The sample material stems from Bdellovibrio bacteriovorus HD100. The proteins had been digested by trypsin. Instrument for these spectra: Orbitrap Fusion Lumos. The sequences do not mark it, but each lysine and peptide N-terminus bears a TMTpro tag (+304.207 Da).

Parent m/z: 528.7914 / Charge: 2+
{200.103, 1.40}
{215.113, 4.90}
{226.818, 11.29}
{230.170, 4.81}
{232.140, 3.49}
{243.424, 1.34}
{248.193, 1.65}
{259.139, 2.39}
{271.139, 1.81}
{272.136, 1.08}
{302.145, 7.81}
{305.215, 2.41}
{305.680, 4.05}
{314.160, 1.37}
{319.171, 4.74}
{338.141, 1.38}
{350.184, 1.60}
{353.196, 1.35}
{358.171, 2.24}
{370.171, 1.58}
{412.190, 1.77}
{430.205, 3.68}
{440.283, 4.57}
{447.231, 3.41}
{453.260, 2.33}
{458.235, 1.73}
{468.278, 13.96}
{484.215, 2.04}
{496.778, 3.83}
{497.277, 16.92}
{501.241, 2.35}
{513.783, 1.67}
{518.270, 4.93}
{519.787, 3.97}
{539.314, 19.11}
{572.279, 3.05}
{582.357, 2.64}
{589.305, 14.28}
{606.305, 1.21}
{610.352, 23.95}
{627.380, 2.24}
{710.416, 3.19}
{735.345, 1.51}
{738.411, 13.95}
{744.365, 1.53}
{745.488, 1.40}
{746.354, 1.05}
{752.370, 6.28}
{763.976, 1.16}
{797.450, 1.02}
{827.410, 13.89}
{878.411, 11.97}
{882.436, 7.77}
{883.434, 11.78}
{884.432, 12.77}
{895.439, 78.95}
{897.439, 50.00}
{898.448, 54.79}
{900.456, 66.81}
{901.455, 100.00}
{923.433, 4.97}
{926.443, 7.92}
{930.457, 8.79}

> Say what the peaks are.
232.140 -> y2, 319.171 -> y3, 447.231 -> y4, 518.270 -> y5, 589.305 -> y6, 468.278 -> b1, 539.314 -> b2, 610.352 -> b3, 738.411 -> b4, 215.113 -> y2-NH3, 302.145 -> y3-NH3, 430.205 -> y4-NH3, 501.241 -> y5-NH3, 572.279 -> y6-NH3, 440.283 -> a1, 582.357 -> a3, 710.416 -> a4, 519.787 -> parent-H2O^2, 271.139 -> int AAQ, 358.171 -> int AAQS, 305.215 -> cleaved tag

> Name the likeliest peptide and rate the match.
YAAQSGR
P(correct): 99%

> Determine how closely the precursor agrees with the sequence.
Theoretical m/z = 528.7915, thus error = -0.2 ppm.

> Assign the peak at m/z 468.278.
mz=468.278; ion=b1; description=the first residue (Y), charge 1+

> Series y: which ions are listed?
y2, y3, y4, y5 and y6.